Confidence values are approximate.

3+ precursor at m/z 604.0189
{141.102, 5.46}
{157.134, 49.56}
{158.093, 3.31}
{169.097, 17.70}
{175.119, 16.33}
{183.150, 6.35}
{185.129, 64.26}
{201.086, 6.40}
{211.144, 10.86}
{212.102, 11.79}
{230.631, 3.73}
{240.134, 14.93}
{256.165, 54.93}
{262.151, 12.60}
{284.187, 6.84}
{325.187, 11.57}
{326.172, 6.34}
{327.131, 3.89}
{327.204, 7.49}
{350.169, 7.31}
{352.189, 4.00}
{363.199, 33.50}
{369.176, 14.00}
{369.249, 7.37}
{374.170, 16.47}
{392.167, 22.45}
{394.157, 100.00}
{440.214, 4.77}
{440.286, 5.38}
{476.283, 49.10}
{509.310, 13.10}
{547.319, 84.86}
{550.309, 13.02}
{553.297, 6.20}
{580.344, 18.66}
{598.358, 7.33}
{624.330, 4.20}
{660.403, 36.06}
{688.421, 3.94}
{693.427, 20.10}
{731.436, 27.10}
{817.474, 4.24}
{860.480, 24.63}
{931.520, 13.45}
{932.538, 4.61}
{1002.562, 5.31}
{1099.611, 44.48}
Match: ALALAGTIPAAEALALTSR (99%)
Mass error: -0.6 ppm
Matched intensity: 75%
Bonds covered: 16 of 18
Protein's organism: Myxococcus xanthus
Measured neutral mass: 1809.035 Da
Order taken from the database: A1-L2, G6-T7
Peak assignments:
547.32: y5
185.13: b2
256.17: b3
157.13: a2
476.28: y4
1099.61: y11
660.40: y6
363.20: y3
731.44: y7
860.48: y8
693.43: b8-H2O
580.34: b7-H2O
169.10: int. PA
175.12: y1
240.13: int. PAA
369.18: int. PAAE
931.52: y9
550.31: y11++
262.15: y2
211.14: int. IP
369.25: b4
598.36: b7
201.09: int. AE
183.15: int. IP-CO
553.30: int. PAAEAL
141.10: int. PA-CO
440.29: b5
1002.56: y10
440.21: int. PAAEA
158.09: y1-NH3

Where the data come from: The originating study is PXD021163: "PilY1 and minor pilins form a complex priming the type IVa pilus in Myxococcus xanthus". The sample is from Myxococcus xanthus DK 1622. Sample details: strain: DK1622 derivative. The proteins had been digested by trypsin. Spectra from Q Exactive.